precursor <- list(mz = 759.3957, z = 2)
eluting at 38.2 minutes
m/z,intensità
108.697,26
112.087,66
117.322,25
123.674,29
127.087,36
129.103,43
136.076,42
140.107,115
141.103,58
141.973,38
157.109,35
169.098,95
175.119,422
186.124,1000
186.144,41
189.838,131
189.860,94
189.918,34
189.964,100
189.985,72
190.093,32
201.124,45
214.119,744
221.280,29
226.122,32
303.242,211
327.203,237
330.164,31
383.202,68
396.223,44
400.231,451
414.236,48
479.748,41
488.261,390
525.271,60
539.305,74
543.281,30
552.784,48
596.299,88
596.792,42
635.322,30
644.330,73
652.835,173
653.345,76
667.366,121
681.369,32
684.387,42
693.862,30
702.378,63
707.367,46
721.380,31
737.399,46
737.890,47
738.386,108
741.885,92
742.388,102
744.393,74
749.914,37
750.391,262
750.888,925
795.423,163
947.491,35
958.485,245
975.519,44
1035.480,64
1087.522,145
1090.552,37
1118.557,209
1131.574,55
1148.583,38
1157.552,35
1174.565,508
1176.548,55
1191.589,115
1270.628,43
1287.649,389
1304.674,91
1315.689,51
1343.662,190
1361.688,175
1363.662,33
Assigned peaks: 175.12 y(1), 400.23 y(3), 684.39 y(5), 975.52 y(7), 488.26 y(7)++, 552.78 y(8)++, 1191.59 y(9), 596.30 y(9)++, 1304.67 y(10), 652.84 y(10)++, 702.38 y(11)++, 214.12 b(2), 327.20 b(3), 414.24 b(4), 543.28 b(5), 1118.56 b(9), 1343.66 b(11), 157.11 y(1)-H2O, 383.20 y(3)-NH3, 539.31 y(4)-NH3, 667.37 y(5)-NH3, 795.42 y(6)-NH3, 958.49 y(7)-NH3, 479.75 y(7)-NH3++, 1087.52 y(8)-NH3, 1174.57 y(9)-NH3, 1287.65 y(10)-NH3, 644.33 y(10)-NH3++, 693.86 y(11)-NH3++, 396.22 b(4)-H2O, 525.27 b(5)-H2O, 186.12 a(2), 750.39 precursor-H2O++, 750.89 precursor-NH3++, 201.12 int LS, 330.16 int LSE, 112.09 imm(R-NH3), 136.08 imm(Y)
Match: NVLSEYQQRPQR
Assignment confidence: very high
Next best: n/a
PTMs: none
Formula: C64H104N22O21
Precursor mass error: +1.5 ppm
Explained intensity: 75%
Cleavages seen: 8 of 11
Neutral mass: 1516.777 Da
Order not fixed by the main ion series: Y6-Q7, Q8-R9, P10-Q11

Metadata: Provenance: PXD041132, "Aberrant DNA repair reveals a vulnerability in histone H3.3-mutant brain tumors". The biological source of the sample is Homo sapiens. Conditions of this sample: strain: U2OS; material: cells (histone gel bands from total extract). Proteins were digested with trypsin. Spectra were acquired by HCD fragmentation; the instrument was Q Exactive HF.